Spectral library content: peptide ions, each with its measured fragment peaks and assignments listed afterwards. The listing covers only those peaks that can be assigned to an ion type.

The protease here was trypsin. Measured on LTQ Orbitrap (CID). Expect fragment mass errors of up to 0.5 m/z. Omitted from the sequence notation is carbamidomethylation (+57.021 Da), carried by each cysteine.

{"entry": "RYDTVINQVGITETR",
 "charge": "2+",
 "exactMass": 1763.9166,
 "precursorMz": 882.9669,
 "productMz": [276.21, 320.27, 418.26, 435.32, 436.39, 506.32, 635.34, 676.54, 731.48, 748.61, 749.51, 775.47, 776.57, 874.38, 973.40, 1017.75, 1018.59, 1061.72, 1072.59, 1089.63, 1090.62, 1130.69, 1146.79, 1229.70, 1231.81, 1259.59, 1260.64, 1312.72, 1313.69, 1330.69, 1331.72, 1428.68, 1472.88, 1473.90, 1489.71, 1490.79, 1608.89, 1609.85],
 "height": [23, 7, 16, 59, 10, 9, 11, 11, 6, 13, 5, 8, 5, 60, 7, 16, 6, 10, 6, 13, 8, 24, 9, 5, 5, 23, 6, 15, 16, 100, 64, 10, 18, 10, 56, 30, 17, 8],
 "annotation": ["y2", "b2", "b3-NH3", "b3", "b3 M+1", "y4", "b5", "y6", "b6-NH3", "b6", "b6 M+1", "y7", "y7 M+1", "p-H2O++", "b8-NH3", "y9", "y9 M+1", "a9", "b9-NH3", "b9", "b9 M+1", "y10", "b10", "y11", "a11", "b11", "b11 M+1", "y12-H2O", "y12-NH3", "y12", "y12 M+1", "y13-NH3", "b13-NH3", "b13-NH3 M+1", "b13", "b13 M+1", "y14", "y14 M+1"]}
Probability correct: 0.99

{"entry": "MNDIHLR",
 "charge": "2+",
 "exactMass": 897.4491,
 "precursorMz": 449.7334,
 "productMz": [175.17, 229.09, 246.12, 288.21, 327.29, 343.21, 361.15, 362.16, 384.35, 425.39, 426.36, 441.21, 474.24, 538.44, 539.40, 583.27, 594.30, 611.30, 612.38, 653.47, 654.47, 724.41, 725.41, 767.48, 768.42],
 "height": [10, 7, 15, 23, 8, 6, 32, 3, 38, 59, 11, 100, 3, 34, 8, 3, 3, 15, 2, 73, 20, 14, 4, 36, 13],
 "annotation": ["y1", "b2-NH3", "b2", "y2", "y5++", "b3-H2O", "b3", "b3 M+1", "y6++", "y3", "y3 M+1", "p-H2O++", "b4", "y4", "y4 M+1", "a5", "b5-NH3", "b5", "b5 M+1", "y5", "y5 M+1", "b6", "b6 M+1", "y6", "y6 M+1"]}
Probability correct: 0.99

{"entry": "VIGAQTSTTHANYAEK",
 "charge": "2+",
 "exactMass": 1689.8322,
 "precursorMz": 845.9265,
 "productMz": [347.27, 510.34, 624.40, 625.38, 695.39, 696.56, 730.92, 740.21, 796.45, 815.32, 832.52, 833.51, 933.51, 996.60, 997.70, 1034.55, 1035.64, 1067.48, 1104.57, 1121.54, 1181.53, 1182.62, 1204.57, 1205.60, 1222.59, 1333.59, 1334.68, 1344.72, 1350.65, 1415.68, 1478.82, 1479.70, 1544.77],
 "height": [9, 8, 18, 8, 28, 13, 8, 100, 5, 12, 31, 17, 20, 10, 7, 18, 13, 10, 6, 28, 10, 8, 5, 6, 28, 12, 7, 8, 5, 6, 9, 5, 8],
 "annotation": ["y3", "y4", "y5", "y5 M+1", "y6", "y6 M+1", "y14-H2O++", "y14++", "y15++", "y7-NH3", "y7", "y7 M+1", "y8", "b10", "b10 M+1", "y9", "y9 M+1", "b11", "y10-NH3", "y10", "b12", "b12 M+1", "y11-H2O", "y11-NH3", "y11", "y12-NH3", "y12-NH3 M+1", "b13", "y12", "b14", "y14", "y14 M+1", "b15"]}
Probability correct: 0.99

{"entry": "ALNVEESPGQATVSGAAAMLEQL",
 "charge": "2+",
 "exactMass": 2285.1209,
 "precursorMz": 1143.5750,
 "productMz": [502.44, 632.97, 656.17, 704.41, 726.31, 743.39, 775.50, 973.41, 990.53, 1007.44, 1025.31, 1096.64, 1190.57, 1261.57, 1296.54, 1493.71, 1511.75, 1543.78, 1544.61, 1582.86, 1630.74, 1653.66, 1784.79, 1888.63, 1897.92],
 "height": [9, 8, 15, 18, 12, 26, 12, 28, 100, 14, 22, 16, 27, 26, 100, 11, 17, 69, 10, 21, 59, 33, 80, 9, 28],
 "annotation": ["y4", "y5", "b6", "y6", "b7-NH3", "b7", "y7", "y10-NH3", "y10", "b10-H2O", "b10", "b11", "y12", "y13", "b13", "b16-H2O", "b16", "y16", "y16 M+1", "b17", "y17", "b18", "b19", "y19", "b20"]}
Probability correct: 0.99

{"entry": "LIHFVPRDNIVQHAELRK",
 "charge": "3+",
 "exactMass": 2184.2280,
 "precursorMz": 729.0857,
 "productMz": [416.45, 511.30, 603.82, 610.61, 616.59, 654.09, 785.53, 838.28, 881.64, 882.65, 885.72, 911.85, 980.39, 1020.44, 1205.71, 1432.85],
 "height": [4, 2, 11, 7, 5, 100, 3, 20, 6, 2, 6, 35, 13, 3, 2, 2],
 "annotation": ["y3", "b4", "b10++", "b5", "y5", "y16+++", "b13++", "y14++", "y7", "y7 M+1", "b15++", "y15++", "y16++", "b17++", "b10", "b12"]}
Probability correct: 0.99